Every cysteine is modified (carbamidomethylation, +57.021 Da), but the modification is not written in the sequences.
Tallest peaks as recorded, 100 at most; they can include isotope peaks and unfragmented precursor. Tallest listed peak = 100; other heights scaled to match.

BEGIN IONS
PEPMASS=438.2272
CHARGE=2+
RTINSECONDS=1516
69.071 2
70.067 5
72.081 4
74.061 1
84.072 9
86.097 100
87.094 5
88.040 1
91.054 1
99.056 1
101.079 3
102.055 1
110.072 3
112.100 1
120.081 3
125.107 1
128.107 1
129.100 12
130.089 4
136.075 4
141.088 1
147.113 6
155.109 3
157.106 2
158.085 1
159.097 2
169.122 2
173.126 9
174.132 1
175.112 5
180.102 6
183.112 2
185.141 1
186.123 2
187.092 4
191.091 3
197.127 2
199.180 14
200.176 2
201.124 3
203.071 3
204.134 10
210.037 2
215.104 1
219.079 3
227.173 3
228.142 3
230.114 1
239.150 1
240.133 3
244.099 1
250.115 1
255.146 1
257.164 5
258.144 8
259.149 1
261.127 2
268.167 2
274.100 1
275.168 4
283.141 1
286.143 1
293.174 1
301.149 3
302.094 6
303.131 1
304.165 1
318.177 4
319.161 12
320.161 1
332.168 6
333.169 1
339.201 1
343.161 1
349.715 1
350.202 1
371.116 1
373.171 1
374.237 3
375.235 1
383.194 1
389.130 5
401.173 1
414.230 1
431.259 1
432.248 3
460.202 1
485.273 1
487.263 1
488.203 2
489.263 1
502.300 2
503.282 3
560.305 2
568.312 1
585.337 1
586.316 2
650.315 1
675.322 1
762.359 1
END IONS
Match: KEDAEVGK
P(correct): 90%
PTMs: none
Elemental formula: C36H62N10O15
Calculated mass: 874.4396 Da
Precursor mass error: +0.3 ppm
Matched intensity: 12%
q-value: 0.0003
From protein: POTE ankyrin domain family member 1 (Potefam1, A0A8V5KX55)
Residues: 2108-2115
Precursor neutral mass: 874.440 Da
Order taken from the database: K1-E2, E5-V6
Annotation: 204.134 [y2] | 258.144 [b2] | 147.113 [y1] | 72.081 [imm(V)] | 503.282 [y5] | 432.248 [y4] | 240.133 [b2-H2O] | 186.123 [y2-H2O] | 373.171 [b3] | 414.230 [y4-H2O] | 259.149 [b2 13C] | 102.055 [imm(E)] | 485.273 [y5-H2O] | 88.040 [imm(D)]

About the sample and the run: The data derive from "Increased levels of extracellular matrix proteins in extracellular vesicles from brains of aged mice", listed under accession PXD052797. The sample was taken from Mus musculus. The study asks how aging changes the amount and protein cargo of extracellular vesicles in the mouse brain. EV fractions were isolated from hemibrains of 4-, 12- and 22-month-old mice (6 per age, both sexes) and profiled by label-free proteomics. Experimental condition: strain: C57BL/6J; material: brain extracellular vesicles. Proteolysis: trypsin. The mass spectrometer used for acquisition was Q Exactive HF.